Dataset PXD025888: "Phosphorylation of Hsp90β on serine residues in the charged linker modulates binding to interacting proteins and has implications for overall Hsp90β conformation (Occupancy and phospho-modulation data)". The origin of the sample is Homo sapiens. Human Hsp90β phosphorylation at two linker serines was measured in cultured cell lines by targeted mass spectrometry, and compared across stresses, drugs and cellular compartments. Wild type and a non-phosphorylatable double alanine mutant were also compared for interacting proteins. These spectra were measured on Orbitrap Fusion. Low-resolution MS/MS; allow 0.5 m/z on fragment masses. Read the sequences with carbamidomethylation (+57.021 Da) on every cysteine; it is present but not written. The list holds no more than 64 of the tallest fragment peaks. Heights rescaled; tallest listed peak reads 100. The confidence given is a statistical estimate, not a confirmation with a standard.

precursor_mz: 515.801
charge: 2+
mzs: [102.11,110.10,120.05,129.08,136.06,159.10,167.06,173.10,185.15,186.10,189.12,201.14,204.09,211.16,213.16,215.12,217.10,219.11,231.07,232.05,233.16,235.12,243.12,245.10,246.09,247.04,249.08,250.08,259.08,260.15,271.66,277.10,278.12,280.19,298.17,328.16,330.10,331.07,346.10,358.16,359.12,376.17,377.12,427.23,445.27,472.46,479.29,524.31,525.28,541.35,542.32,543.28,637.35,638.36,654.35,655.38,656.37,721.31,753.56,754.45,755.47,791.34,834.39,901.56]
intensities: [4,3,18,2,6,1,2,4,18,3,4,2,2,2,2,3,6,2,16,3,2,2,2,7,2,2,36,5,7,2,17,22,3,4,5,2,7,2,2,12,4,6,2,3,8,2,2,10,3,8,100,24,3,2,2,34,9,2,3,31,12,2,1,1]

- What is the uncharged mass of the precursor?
  1029.587 Da, i.e. (m/z − 1.00728) × 2.

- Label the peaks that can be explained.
  - y1, 185.15
- y2, 298.17
- y3, 445.27
- y4, 542.32
- y4(2+), 271.66
- y5, 655.38
- y5(2+), 328.16
- y6, 754.45
- b2, 277.10
- b3, 376.17
- y2-18, 280.19
- y3-18, 427.23
- y4-18, 524.31
- y5-18, 637.35
- b2-18, 259.08
- b3-18, 358.16
- a1, 102.11
- a2, 249.08
- imm F, 120.05
- b3 13C, 377.12
- y4 13C, 543.28
- y5 13C, 656.37
- y6 13C, 755.47

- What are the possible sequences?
  EFVLPFLR(+10) (near certain)

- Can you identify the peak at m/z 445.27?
  Identity of m/z 445.27: y3 - the last 3 residues (FLR), charge 1+.